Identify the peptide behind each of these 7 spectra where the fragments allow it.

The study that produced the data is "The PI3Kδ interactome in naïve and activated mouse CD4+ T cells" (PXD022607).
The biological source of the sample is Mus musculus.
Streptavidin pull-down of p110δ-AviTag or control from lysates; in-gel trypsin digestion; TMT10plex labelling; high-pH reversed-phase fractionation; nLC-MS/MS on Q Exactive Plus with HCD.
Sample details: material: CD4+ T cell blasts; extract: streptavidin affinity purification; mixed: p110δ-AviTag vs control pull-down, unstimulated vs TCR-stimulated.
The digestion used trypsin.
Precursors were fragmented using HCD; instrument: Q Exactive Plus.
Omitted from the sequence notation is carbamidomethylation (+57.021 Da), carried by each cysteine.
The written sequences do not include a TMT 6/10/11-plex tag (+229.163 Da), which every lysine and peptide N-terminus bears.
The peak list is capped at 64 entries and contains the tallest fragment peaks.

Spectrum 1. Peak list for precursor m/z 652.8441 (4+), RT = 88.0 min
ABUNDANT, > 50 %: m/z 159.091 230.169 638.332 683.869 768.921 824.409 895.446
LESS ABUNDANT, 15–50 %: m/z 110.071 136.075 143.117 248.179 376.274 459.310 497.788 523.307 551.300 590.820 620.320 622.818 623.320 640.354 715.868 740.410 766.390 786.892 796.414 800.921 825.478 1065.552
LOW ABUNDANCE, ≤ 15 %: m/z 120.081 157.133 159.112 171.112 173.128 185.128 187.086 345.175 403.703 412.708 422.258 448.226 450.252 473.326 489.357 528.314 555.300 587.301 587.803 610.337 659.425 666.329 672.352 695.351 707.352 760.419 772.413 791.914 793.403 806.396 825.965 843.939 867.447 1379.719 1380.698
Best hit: GYTSWAIGLSVADLAESIM[Oxidation]K plus a sodium ion in place of a proton (+21.982 Da), site not determined (prob. 90%)
Source protein: L-lactate dehydrogenase A chain (Ldha, P06151); Position in protein: 246-265
Identified fragments:
| m/z | ion |
|---|---|
| 136.075 | Imm-Y |
| 143.117 | internal IG-CO |
| 157.133 | internal AI-CO |
| 159.091 | Imm-W |
| 171.112 | internal IG |
| 185.128 | internal AI |
| 230.169 | tag ion |
| 376.274 | y1 |
| 422.258 | a2 |
| 450.252 | b2 |
| 459.310 | y2-CH4SO |
| 523.307 | y2 |
| 551.300 | b3 |
| 555.300 | y8-CH4SO++ |
| 587.301 | y8++ |
| 587.803 | y8++ 13C |
| 590.820 | y9-CH4SO++ |
| 610.337 | a4 |
| 620.320 | b4-H2O |
| 622.818 | y9++ |
| 623.320 | y9++ 13C |
| 638.332 | b4 |
| 640.354 | y10-CH4SO++ |
| 659.425 | y4-CH4SO |
| 672.352 | y10++ |
| 683.869 | y11-CH4SO++ |
| 707.352 | y11-NH3++ |
| 715.868 | y11++ |
| 740.410 | y12-CH4SO++ |
| 768.921 | y13-CH4SO++ |
| 772.413 | y12++ |
| 791.914 | y13-H2O++ |
| 796.414 | a5 |
| 800.921 | y13++ |
| 806.396 | b5-H2O |
| 824.409 | b5 |
| 867.447 | a6 |
| 895.446 | b6 |
| 1065.552 | b8 |

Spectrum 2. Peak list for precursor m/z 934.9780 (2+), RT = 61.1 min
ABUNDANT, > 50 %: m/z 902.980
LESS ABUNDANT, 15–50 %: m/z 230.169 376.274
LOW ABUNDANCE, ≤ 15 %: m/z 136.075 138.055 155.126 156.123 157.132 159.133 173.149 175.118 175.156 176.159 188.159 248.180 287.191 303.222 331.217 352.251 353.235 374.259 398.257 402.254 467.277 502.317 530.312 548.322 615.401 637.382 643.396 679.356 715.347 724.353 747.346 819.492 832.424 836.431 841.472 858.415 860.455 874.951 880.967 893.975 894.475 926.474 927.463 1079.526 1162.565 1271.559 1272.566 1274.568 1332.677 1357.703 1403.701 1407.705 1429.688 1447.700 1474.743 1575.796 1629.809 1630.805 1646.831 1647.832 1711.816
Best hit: TAQIM[Oxidation]FQAYGDK + a sodium ion in place of a proton (+21.982 Da) (site open) (prob. 90%)
Source protein: Acetyl-CoA carboxylase 1 (Acaca, Q5SWU9); Position in protein: 1552-1563
Identified fragments:
| m/z | ion |
|---|---|
| 136.075 | Imm-Y |
| 230.169 | tag ion |
| 303.222 | a1 |
| 331.217 | b1 |
| 374.259 | a2 |
| 376.274 | y1 |
| 402.254 | b2 |
| 502.317 | a3 |
| 530.312 | b3 |
| 615.401 | a4 |
| 643.396 | b4 |
| 902.980 | prec-CH4SO++ |
| 926.474 | prec-NH3++ |
| 1079.526 | y7 |
| 1162.565 | y8-CH4SO |
| 1403.701 | y10-CH4SO |
| 1429.688 | b11-CH4SO |
| 1474.743 | y11-CH4SO |

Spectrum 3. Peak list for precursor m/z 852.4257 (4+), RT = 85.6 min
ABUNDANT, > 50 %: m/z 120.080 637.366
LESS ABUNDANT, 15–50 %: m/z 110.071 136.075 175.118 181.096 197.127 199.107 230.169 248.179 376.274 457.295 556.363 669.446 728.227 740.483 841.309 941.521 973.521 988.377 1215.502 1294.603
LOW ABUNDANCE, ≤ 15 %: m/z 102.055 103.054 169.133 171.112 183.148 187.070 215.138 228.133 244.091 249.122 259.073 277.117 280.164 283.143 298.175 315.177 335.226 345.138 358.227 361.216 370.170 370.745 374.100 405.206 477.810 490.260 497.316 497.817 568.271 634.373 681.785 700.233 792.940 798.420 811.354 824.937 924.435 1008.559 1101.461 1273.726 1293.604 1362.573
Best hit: QVVIALTGGELVYFEM[Oxidation]DPSGQLNEYTER selected as M+3 (prob. 85%)
Backbone bonds with an ion: 11 of 27; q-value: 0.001; Source protein: Splicing factor 3B subunit 3 (Sf3b3, Q921M3); Position in protein: 553-580; Order not shown by the fragments: L6-D17, P18-Q21, N23-E24, T26-E27
Identified fragments:
| m/z | ion |
|---|---|
| 102.055 | Imm-E |
| 120.080 | Imm-F |
| 136.075 | Imm-Y |
| 175.118 | y1 |
| 230.169 | tag ion |
| 244.091 | internal GGE |
| 345.138 | internal TGGE |
| 358.227 | b1 |
| 370.170 | internal PSGQ |
| 405.206 | y3 |
| 457.295 | b2 |
| 556.363 | b3 |
| 568.271 | y4 |
| 669.446 | b4 |
| 740.483 | b5 |
| 811.354 | y6 |
| 924.435 | y7 |
| 1293.604 | y11 |
| 1294.603 | y11 13C |

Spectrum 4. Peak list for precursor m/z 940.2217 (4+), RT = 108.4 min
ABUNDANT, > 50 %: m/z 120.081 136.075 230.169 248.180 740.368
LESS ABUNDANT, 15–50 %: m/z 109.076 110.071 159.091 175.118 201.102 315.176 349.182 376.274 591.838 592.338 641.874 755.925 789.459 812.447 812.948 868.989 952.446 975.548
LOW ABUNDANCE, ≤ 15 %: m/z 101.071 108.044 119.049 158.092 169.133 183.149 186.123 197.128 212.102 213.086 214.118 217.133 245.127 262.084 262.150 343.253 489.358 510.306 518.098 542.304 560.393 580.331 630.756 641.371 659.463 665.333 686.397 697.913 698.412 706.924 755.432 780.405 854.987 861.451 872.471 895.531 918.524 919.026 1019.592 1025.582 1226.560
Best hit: LHRVFHYVLDNLVNVM[Oxidation]N[Deamidated]GYCLPDPFFSSR selected as M+2 (prob. 60%) or LHRVFHYVLDNLVNVM[Oxidation]NGYCLPDPFFSSR selected as M+3 (prob. 25%)
Source protein: Acetyl-CoA carboxylase 1 (Acaca, Q5SWU9); Position in protein: 848-876
Identified fragments (top candidate):
| m/z | ion |
|---|---|
| 110.071 | Imm-H |
| 120.081 | Imm-F |
| 136.075 | Imm-Y |
| 158.092 | y1-NH3 |
| 175.118 | y1 |
| 186.123 | internal VN-CO |
| 213.086 | internal PD |
| 214.118 | internal VN |
| 217.133 | internal PF-CO |
| 230.169 | tag ion |
| 245.127 | internal PF |
| 262.150 | y2 |
| 343.253 | b1 |
| 349.182 | y3 |
| 510.306 | b6++ |
| 591.838 | b7++ |
| 592.338 | b7++ 13C |
| 641.371 | b8++ |
| 641.874 | b8++ 13C |
| 697.913 | b9++ |
| 698.412 | b9++ 13C |
| 740.368 | y6 |
| 755.432 | b10++ |
| 812.447 | b11++ |
| 812.948 | b11++ 13C |
| 868.989 | b12++ |
| 918.524 | b13++ |
| 919.026 | b13++ 13C |
| 952.446 | y8 |
| 975.548 | b14++ |

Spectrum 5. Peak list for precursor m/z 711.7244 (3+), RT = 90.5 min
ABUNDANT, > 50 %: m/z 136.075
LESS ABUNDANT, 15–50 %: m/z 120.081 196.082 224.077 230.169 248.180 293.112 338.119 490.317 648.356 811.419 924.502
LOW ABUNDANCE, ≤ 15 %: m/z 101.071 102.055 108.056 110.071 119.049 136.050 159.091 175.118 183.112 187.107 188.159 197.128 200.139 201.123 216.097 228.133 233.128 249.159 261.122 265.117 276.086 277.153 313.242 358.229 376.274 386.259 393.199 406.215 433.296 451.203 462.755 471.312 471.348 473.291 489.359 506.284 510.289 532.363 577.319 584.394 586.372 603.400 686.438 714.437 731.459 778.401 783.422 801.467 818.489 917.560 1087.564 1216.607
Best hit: M[Dioxidation]LAAYLYEVSQLKN (prob. 90%)
Backbone bonds with an ion: 12 of 13; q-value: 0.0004; Source protein: Cytosolic non-specific dipeptidase (Cndp2, Q9D1A2); Position in protein: 462-475; Order not shown by the fragments: K13-N14
Identified fragments:
| m/z | ion |
|---|---|
| 101.071 | Imm-Q |
| 102.055 | Imm-E |
| 136.075 | Imm-Y |
| 187.107 | internal VS |
| 216.097 | internal SQ |
| 230.169 | tag ion |
| 249.159 | internal YL-CO |
| 265.117 | internal YE-CO |
| 277.153 | internal YL |
| 293.112 | internal YE |
| 393.199 | b1 |
| 471.348 | internal LK |
| 473.291 | y2-NH3 |
| 490.317 | y2 |
| 506.284 | b2 |
| 577.319 | b3 |
| 586.372 | y3-NH3 |
| 603.400 | y3 |
| 648.356 | b4 |
| 686.438 | internal SQLK |
| 714.437 | y4-NH3 |
| 731.459 | y4 |
| 783.422 | a5 |
| 801.467 | y5-NH3 |
| 811.419 | b5 |
| 818.489 | y5 |
| 917.560 | y6 |
| 924.502 | b6 |
| 1087.564 | b7 |
| 1216.607 | b8 |

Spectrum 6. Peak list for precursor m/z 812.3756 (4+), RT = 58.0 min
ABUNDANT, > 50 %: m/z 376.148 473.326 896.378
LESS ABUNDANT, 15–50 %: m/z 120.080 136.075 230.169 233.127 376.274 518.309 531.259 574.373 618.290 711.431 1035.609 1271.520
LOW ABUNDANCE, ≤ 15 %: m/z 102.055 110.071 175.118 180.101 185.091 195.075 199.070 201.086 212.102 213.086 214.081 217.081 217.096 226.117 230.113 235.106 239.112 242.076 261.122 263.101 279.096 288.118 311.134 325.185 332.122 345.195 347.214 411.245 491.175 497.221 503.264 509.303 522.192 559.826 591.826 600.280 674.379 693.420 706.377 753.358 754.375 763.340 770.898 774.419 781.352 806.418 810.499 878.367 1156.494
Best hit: DGESYDPYDFSEAETQM[Oxidation]PQVHTPK selected as M+1 (prob. 99%)
Backbone bonds with an ion: 17 of 23; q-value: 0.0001; Source protein: DNA replication licensing factor MCM3 (Mcm3, P25206); Position in protein: 698-721; Order not shown by the fragments: G2-E3, P7-Y8, F10-E12, T15-Q16, P18-Q19
Identified fragments:
| m/z | ion |
|---|---|
| 102.055 | Imm-E |
| 110.071 | Imm-H |
| 120.080 | Imm-F |
| 136.075 | Imm-Y |
| 185.091 | internal DP-CO |
| 199.070 | internal ES-H2O |
| 201.086 | internal EA |
| 212.102 | internal TQ-H2O |
| 213.086 | internal DP |
| 217.081 | internal ES |
| 217.096 | internal FS-H2O |
| 226.117 | internal PQ |
| 230.113 | internal TQ |
| 230.169 | tag ion |
| 233.127 | internal PY-CO |
| 235.106 | internal FS |
| 239.112 | internal HT |
| 261.122 | internal PY |
| 263.101 | internal DF |
| 279.096 | internal YD |
| 288.118 | internal SEA |
| 325.185 | internal PQV |
| 345.195 | b1 |
| 347.214 | y4-H2O++ |
| 376.148 | internal YDP |
| 376.274 | y1 |
| 473.326 | y2 |
| 491.175 | internal DPYD |
| 503.264 | a3 |
| 509.303 | y7-H2O++ |
| 518.309 | y7++ |
| 531.259 | b3 |
| 559.826 | y8-CH4SO++ |
| 574.373 | y3 |
| 591.826 | y8++ |
| 600.280 | b4-H2O |
| 618.290 | b4 |
| 674.379 | y10-CH4SO++ |
| 693.420 | y4-H2O |
| 706.377 | y10++ |
| 711.431 | y4 |
| 753.358 | a5 |
| 763.340 | b5-H2O |
| 770.898 | y11++ |
| 774.419 | y12-CH4SO++ |
| 781.352 | b5 |
| 806.418 | y12++ |
| 810.499 | y5 |
| 878.367 | b6-H2O |
| 896.378 | b6 |
| 1035.609 | y7 |
| 1156.494 | b8 |
| 1271.520 | b9 |

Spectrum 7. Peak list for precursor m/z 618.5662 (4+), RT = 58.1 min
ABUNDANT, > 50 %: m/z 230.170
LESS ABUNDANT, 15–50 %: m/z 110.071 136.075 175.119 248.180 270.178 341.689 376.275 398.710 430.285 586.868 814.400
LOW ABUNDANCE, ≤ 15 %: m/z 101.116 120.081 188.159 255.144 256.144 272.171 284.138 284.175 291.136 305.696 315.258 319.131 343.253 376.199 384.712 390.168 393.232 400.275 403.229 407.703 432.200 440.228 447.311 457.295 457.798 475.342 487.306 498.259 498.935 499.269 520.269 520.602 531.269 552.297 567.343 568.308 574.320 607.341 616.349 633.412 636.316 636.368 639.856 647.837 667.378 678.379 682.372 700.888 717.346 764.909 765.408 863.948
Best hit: LSHDNM[Oxidation]EEKVPWVCPR (prob. 99%)
Backbone bonds with an ion: 13 of 15; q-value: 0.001; Source protein: Serine/threonine-protein phosphatase 1 regulatory subunit 10 (Ppp1r10, Q80W00); Position in protein: 450-465; Order not shown by the fragments: E7-K9
Identified fragments:
| m/z | ion |
|---|---|
| 110.071 | Imm-H |
| 175.119 | y1 |
| 230.170 | tag ion |
| 255.144 | y2-NH3 |
| 272.171 | y2 |
| 284.175 | b3++ |
| 315.258 | a1 |
| 341.689 | b4++ |
| 343.253 | b1 |
| 398.710 | b5++ |
| 407.703 | y6++ |
| 430.285 | b2 |
| 432.200 | y3 |
| 520.269 | b9+++ |
| 520.602 | b9+++ 13C |
| 531.269 | y4 |
| 567.343 | b3 |
| 616.349 | internal EEK |
| 682.372 | b4 |
| 717.346 | y5 |
| 764.909 | y10++ |
| 765.408 | y10++ 13C |
| 814.400 | y6 |